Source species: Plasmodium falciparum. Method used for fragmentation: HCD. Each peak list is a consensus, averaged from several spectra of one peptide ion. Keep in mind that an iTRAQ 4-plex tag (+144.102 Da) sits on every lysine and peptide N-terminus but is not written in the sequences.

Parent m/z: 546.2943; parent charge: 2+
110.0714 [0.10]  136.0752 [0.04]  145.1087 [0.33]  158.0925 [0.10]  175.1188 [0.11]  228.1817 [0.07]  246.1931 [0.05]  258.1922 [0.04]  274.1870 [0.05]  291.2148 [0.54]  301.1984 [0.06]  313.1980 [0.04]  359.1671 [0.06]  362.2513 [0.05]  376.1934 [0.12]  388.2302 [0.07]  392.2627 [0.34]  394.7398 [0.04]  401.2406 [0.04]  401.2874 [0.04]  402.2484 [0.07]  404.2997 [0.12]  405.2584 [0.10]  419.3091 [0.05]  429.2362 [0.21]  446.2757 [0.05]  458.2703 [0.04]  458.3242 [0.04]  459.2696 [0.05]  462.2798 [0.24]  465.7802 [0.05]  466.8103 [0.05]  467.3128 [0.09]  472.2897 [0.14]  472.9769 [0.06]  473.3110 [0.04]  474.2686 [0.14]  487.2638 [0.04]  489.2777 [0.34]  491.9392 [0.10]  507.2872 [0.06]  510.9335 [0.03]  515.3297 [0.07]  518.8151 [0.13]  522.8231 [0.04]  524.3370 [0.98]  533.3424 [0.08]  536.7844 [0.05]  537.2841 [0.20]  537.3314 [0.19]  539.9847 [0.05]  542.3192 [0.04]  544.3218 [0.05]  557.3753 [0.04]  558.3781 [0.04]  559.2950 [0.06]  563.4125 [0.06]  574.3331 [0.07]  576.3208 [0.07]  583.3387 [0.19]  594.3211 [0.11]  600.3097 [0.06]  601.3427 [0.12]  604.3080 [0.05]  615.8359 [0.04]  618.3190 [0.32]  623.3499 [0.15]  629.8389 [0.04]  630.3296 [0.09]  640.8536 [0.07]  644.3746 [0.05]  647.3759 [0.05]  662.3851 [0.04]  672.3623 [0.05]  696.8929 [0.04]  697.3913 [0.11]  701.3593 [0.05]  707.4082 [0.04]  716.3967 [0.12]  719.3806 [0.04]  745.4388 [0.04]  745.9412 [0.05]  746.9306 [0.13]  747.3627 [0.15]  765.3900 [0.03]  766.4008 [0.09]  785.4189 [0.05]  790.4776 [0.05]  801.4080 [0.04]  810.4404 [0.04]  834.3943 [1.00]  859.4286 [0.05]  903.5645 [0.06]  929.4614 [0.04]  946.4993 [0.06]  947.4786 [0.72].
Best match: LSEELSGGR
Probability: 99%
PTMs: only the fixed ones
Elemental formula: C42[13C]3H78N13[15N]O17
Calculated monoisotopic mass: 1090.5740 Da
Explained intensity: 29%
Bonds covered: 6 of 8
Residues whose order the peaks leave open: S6-G8
Identified fragments: y1 175.1188, y4 376.1934, y5 489.2777, y6 618.3190, y7 747.3627, y8 834.3943, b1 258.1922, b3 474.2686, b5 716.3967, y1-17 158.0925, y4-17 359.1671, y6-18 600.3097, b6-18 785.4189, a3 446.2757, precursor-18^2+ 537.2841, whole tag 145.1087